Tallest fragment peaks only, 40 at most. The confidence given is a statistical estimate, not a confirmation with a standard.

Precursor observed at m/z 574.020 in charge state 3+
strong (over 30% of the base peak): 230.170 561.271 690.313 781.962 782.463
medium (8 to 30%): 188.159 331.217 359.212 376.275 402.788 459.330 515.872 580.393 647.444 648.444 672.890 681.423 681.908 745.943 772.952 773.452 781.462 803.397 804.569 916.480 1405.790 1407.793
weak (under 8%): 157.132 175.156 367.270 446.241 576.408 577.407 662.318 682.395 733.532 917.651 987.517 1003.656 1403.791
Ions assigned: y1 +K[+229.1629] at 376.275; y2 +K[+229.1629] at 733.532; y2 2+ at 367.270; y3 +A at 804.569; y3 2+ at 402.788; y4 +I at 917.651; y4 2+ at 459.330; y5 2+ +L at 515.872; y6 2+ +E at 580.393; y8 2+ +SD at 681.423; b1 +[+229.1629]-E at 359.212; b2 +S at 446.241; b3 +D at 561.271; b4 +E at 690.313; b5 +L at 803.397; b6 +I at 916.480; b7 +A at 987.517; b8 2+ +K[+229.1629] at 672.890; a1 at 331.217; a4 at 662.318; whole tag at 230.170
Top hit: [+229.1629]-ESDELIAK[+229.1629]K[+229.1629]
Confidence in the match: firm, 99%
Modified residues: a TMT 6/10/11-plex tag on the N-terminus, a TMT 6/10/11-plex tag on K8 and a TMT 6/10/11-plex tag on K9
Calculated monoisotopic mass: 1719.0387 Da
Share of listed intensity explained: 52%
Backbone bonds with an ion: 8 of 8
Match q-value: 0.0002
Precursor neutral mass: 1719.038 Da
Order not shown by the fragments: none

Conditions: The sample was digested using trypsin.